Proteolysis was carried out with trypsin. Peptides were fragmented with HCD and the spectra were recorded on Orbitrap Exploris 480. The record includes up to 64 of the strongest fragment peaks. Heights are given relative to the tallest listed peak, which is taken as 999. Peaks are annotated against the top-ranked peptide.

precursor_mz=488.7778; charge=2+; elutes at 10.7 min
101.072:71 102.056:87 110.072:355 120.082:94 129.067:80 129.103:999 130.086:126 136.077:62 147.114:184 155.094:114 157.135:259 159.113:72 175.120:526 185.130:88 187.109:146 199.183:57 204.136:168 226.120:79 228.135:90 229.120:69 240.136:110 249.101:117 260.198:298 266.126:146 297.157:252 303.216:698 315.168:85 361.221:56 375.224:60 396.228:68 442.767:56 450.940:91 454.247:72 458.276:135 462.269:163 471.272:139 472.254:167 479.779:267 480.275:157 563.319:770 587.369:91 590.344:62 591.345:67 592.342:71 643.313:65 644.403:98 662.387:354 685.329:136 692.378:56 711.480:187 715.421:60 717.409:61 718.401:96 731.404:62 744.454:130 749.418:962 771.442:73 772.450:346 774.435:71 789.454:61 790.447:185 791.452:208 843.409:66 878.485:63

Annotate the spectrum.
175.120 is y(1) +R, 361.221 is y(3) +VS, 462.269 is y(4) +T, 563.319 is y(5) +T, 662.387 is y(6) +V, 749.418 is y(7) +S, 129.067 is b(2) +AG, 228.135 is b(3) +V, 315.168 is b(4) +S, 731.404 is y(7)-H2O, 297.157 is b(4)-H2O, 396.228 is b(5)-H2O, 101.072 is a(2)

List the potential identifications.
AGVSVTTVSR (confident, 99%)

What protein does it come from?
LacI-type HTH domain protein (DEACI_0205, A0A8S0WQW6), residues 11 to 20.

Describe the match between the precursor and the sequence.
The calculated m/z comes out at 488.7747, for an error of +6.3 ppm.

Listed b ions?
b2, b3 and b4.

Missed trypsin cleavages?
The peptide contains none.